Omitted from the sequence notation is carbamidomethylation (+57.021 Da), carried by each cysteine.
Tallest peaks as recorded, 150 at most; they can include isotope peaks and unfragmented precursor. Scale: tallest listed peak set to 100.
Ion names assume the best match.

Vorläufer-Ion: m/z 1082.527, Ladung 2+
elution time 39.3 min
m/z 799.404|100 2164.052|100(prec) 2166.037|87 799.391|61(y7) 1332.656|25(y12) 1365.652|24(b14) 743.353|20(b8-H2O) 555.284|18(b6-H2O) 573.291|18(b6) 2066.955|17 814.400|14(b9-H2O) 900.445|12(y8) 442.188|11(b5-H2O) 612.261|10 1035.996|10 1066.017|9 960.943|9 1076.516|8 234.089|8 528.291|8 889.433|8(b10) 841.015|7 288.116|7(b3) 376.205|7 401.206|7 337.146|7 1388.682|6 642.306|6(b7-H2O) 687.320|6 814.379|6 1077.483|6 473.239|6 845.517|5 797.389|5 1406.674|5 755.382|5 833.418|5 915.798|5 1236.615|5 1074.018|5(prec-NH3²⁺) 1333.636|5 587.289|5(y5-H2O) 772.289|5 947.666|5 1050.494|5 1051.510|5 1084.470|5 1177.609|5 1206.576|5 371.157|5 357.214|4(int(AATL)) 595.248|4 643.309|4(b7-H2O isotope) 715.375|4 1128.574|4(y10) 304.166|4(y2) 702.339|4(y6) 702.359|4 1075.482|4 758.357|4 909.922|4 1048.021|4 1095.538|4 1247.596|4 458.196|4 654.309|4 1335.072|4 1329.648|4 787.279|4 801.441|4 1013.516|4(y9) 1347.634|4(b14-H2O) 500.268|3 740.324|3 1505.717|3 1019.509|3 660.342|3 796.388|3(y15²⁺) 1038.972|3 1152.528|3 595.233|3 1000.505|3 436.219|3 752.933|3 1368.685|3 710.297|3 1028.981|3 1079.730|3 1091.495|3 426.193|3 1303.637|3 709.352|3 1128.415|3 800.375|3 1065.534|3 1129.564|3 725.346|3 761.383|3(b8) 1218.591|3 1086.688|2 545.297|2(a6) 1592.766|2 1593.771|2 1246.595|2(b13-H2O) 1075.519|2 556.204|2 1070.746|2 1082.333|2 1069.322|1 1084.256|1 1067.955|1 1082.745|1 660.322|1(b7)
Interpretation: TDAATLSTAGFDLTPPTEAER (99%)
Formula: C92H146N24O36
Calculated monoisotopic mass: 2163.0332 Da
Share of listed intensity explained: 40%
Source protein: Peptide methionine sulfoxide reductase MsrB (msrB, B8GY23)
Location: 2-22
Species: Caulobacter vibrioides
Order not fixed by the main ion series: T1-A3, A4-L6, P16-A19, E20-R21

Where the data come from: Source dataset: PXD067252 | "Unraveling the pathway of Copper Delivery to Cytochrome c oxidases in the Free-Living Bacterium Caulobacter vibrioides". The biological material was derived from Caulobacter vibrioides NA1000. Sample details: strain: NA1000; material: whole cells. Proteins were cut into peptides with trypsin. Note that the instrument was timsTOF Pro.